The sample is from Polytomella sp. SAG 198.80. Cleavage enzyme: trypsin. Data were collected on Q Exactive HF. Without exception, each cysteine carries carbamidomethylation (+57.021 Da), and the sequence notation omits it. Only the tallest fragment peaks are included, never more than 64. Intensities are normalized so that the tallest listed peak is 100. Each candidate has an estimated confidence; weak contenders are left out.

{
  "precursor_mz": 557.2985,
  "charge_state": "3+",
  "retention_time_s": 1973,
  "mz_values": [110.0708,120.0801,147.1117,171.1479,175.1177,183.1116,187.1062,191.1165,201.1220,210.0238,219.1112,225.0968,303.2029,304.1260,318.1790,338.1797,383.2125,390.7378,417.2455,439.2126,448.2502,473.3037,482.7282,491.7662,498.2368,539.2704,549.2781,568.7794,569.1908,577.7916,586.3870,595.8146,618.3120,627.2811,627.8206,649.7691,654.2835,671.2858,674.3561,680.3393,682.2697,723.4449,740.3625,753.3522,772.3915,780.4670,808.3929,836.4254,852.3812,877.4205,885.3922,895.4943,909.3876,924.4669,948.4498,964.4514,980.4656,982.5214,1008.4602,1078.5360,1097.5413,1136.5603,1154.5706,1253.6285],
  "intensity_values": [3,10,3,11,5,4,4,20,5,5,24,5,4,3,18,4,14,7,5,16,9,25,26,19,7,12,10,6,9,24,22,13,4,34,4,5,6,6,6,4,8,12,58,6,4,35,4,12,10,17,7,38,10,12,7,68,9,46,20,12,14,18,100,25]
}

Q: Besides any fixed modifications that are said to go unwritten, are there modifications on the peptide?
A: Yes, list deamidation on N9.

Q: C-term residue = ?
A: Lysine [K].

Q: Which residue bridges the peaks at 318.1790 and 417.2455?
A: The residue mass of valine (V) is 99.0684, which matches the gap of 99.0665.

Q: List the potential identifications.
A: AFVVVGDSN[Deamidated]GHIGLGVK 99%

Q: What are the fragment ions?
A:
110.0708 → Imm-H
120.0801 → Imm-F
147.1117 → y1
191.1165 → a2
219.1112 → b2
303.2029 → y3
318.1790 → b3
390.7378 → y8^2
417.2455 → b4
448.2502 → y9^2
473.3037 → y5
491.7662 → y10^2
549.2781 → y11^2
568.7794 → y12-H2O^2
577.7916 → y12^2
586.3870 → y6
618.3120 → y13-H2O^2
723.4449 → y7
780.4670 → y8
895.4943 → y9
982.5214 → y10
1097.5413 → y11
1136.5603 → y12-H2O
1154.5706 → y12
1253.6285 → y13

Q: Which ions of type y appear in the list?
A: y1, y3, y5, y6, y7, y8, y9, y10, y11, y12 and y13.